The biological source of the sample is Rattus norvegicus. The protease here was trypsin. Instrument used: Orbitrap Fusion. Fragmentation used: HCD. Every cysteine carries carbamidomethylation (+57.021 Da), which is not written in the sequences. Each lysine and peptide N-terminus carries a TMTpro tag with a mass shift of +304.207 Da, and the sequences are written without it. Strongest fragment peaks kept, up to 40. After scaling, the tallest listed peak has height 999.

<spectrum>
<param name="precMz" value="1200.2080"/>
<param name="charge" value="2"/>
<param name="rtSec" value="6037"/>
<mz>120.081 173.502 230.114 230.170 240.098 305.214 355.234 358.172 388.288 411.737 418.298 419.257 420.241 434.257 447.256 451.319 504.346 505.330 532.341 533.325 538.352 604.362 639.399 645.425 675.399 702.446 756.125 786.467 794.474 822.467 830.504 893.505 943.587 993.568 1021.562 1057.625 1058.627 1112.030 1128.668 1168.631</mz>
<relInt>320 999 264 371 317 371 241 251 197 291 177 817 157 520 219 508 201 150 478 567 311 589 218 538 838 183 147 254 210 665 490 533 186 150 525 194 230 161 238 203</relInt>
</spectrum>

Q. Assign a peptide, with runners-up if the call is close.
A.
1. NILGQINALTGTLFTSK (0.99)

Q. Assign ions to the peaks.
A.
b1 419.257
b3 645.425
y1 451.319
b5 830.504
b2 532.341
tag ion 305.214
imm. F 120.081
y2 538.352
y4 786.467
b8 1128.668
b7 isotope 1058.627
y3 639.399
a2 504.346
b7 1057.625
b6 943.587
b4 702.446

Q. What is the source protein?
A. Elongation factor-like GTPase 1 (Efl1, A6JCK4), residues 168 to 184.

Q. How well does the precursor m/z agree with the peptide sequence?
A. A theoretical m/z of 1200.2113 puts the error at -2.8 ppm.

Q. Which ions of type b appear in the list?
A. b1, b2, b3, b4, b5, b6, b7 and b8.